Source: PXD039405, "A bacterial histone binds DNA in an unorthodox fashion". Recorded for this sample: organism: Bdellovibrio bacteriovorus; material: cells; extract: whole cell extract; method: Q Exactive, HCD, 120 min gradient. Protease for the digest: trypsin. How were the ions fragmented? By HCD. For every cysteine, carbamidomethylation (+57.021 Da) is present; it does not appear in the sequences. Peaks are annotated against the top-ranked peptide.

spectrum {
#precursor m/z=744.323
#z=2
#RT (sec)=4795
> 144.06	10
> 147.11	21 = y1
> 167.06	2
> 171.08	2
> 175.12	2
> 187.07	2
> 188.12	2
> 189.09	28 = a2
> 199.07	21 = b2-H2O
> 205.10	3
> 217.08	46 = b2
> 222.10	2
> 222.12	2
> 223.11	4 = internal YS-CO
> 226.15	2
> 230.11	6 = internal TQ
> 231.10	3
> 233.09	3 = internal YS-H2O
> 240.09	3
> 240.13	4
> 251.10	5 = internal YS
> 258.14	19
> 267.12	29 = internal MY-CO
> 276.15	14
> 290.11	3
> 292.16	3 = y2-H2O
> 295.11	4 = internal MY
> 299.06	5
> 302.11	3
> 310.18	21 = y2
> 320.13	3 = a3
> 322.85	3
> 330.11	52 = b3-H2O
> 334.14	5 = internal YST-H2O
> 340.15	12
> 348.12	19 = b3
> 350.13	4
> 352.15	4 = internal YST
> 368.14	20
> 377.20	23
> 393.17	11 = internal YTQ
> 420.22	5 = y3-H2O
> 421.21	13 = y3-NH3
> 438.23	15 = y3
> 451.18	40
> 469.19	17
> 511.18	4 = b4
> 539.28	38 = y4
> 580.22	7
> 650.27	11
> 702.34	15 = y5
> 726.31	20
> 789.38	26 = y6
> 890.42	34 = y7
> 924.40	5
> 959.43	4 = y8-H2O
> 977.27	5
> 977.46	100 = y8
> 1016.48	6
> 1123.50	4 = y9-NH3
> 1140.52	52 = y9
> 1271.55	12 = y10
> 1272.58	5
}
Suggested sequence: DTMYSTSYTQYK
P(correct): 0.99
Formula: C65H94N14O24S
Monoisotopic mass: 1486.6286 Da
Explained intensity: 70%
Backbone bonds with an ion: 10 of 11
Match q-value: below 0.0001
Source protein: Uncharacterized protein (B9G79_09575, A0A1Z3N8P0)
Location: 147-158
Taxon: Bdellovibrio bacteriovorus
Neutral mass: 1486.631 Da
Order not shown by the fragments: D1-T2